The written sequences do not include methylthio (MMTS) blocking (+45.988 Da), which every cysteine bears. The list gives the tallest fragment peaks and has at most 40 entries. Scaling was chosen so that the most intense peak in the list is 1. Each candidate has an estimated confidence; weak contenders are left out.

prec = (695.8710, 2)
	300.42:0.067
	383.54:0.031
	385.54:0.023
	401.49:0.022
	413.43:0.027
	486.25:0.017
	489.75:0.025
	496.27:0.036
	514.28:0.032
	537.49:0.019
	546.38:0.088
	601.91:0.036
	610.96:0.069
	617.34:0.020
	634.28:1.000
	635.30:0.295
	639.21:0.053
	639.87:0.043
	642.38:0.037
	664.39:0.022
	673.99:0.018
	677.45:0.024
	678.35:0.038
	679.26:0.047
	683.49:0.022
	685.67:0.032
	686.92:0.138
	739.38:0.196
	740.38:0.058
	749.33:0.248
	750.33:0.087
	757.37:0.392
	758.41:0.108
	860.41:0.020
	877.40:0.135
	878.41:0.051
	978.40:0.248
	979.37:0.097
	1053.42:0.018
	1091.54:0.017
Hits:
#1 LGEITKDPAQYR (99%)
Chemical formula: C61H99N17O20; Share of listed intensity explained: 86%; Backbone bonds with an ion: 7 of 11; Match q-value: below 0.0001; Protein's organism: Bemisia tabaci; Measured neutral mass: 1389.727 Da; Order taken from the database: P8-R12
Peak labels: 486.25 a5, 489.75 y8^2, 496.27 b5-18, 514.28 b5, 546.38 y9^2, 610.96 y10^2, 617.34 y5-17, 634.28 y5, 635.30 y5+i, 639.21 y11^2, 642.38 b6, 686.92 p-18^2, 739.38 b7-18, 749.33 y6, 750.33 y6+i, 757.37 b7, 758.41 b7+i, 860.41 y7-17, 877.40 y7, 878.41 y7+i, 978.40 y8, 979.37 y8+i, 1091.54 y9

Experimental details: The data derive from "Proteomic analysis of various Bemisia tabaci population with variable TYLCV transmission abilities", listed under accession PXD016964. Biological source: Bemisia tabaci. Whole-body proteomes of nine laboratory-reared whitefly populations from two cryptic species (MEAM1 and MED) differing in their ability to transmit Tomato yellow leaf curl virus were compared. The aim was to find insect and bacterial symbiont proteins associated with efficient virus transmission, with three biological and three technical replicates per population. Recorded for this sample: material: whole adult insects; medium: cotton seedlings. The protease used was trypsin. These spectra were measured on LTQ Orbitrap Velos. Low-resolution MS/MS; allow 0.5 m/z on fragment masses.